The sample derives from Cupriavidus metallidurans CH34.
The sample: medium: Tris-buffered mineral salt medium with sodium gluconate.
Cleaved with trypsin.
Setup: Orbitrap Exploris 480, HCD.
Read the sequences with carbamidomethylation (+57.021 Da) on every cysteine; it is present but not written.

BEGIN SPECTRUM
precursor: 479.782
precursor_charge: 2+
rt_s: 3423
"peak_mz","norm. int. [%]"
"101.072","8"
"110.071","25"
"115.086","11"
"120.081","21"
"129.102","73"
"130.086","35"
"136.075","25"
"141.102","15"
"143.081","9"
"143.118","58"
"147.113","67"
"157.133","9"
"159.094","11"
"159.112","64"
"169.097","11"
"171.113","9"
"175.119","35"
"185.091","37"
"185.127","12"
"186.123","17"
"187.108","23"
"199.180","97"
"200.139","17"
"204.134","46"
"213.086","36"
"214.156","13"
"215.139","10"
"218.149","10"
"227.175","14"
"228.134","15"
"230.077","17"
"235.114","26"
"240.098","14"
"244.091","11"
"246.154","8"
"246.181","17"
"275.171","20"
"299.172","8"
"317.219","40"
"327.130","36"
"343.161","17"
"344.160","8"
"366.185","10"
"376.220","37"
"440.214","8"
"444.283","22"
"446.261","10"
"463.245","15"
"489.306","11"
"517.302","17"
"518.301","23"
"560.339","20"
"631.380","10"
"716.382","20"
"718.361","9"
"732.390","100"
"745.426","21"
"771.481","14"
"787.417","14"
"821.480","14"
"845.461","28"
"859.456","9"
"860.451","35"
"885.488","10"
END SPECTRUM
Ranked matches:
#1 IIGDAITGAK (99%)
Modifications: none
Matched intensity: 36%
Bond coverage: 8 of 9
Protein: Leucine/isoleucine/valine transporter subunit, periplasmic-binding component of ABC superfamily (livK1, Q1LKG9)
Precursor neutral mass: 957.549 Da
Order not fixed by the main ion series: G3-D4
Assignments:
- y8, 732.390
- a2, 199.180
- y1-H2O, 129.102
- y1, 147.113
- y4, 376.220
- y1-NH3, 130.086
- y9, 845.461
- y3, 275.171
- y6, 560.339
- y2-H2O, 200.139
- b2, 227.175
- y5, 489.306
- GDA internal, 244.091
- y2, 218.149